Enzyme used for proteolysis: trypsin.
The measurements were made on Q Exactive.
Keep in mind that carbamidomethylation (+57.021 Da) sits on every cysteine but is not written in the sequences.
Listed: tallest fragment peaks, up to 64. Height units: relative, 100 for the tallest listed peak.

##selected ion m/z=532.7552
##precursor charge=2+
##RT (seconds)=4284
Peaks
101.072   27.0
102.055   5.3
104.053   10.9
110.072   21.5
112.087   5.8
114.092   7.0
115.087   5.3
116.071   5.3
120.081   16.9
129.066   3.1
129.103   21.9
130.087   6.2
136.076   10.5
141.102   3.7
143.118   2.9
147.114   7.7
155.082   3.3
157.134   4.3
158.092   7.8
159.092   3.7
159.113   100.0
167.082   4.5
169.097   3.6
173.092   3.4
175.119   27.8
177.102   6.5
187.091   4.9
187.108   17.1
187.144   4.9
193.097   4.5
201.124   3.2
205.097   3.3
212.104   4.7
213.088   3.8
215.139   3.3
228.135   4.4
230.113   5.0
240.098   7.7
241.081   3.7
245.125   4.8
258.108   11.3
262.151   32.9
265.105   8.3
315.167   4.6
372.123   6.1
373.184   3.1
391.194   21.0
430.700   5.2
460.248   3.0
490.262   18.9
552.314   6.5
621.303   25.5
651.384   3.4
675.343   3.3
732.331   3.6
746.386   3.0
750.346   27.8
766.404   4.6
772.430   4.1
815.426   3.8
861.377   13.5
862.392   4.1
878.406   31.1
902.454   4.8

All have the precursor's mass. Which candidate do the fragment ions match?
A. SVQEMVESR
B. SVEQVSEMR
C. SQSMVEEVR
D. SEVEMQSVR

A, namely SVQEMVESR. A count of matched b and y ions gives 9 for A, 4 for B, 1 for C and 1 for D.

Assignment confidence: 99%
Peak labels:
a2 159.113
y2 262.151
y7 878.406
y1 175.119
y6 750.346
imm. Q 101.072
y5 621.303
y3 391.194
y4 490.262
b2 187.108
y7-NH3 861.377
internal QE 258.108
imm. M 104.053
y1-NH3 158.092
internal QE-H2O 240.098
imm. R-NH3 112.087
imm. E 102.055
y7-H2O^2 430.700
internal QE-CO 230.113
y2-NH3 245.125
b3 315.167
internal VQ 228.135
b2-H2O 169.097
y6-H2O 732.331
y3-H2O 373.184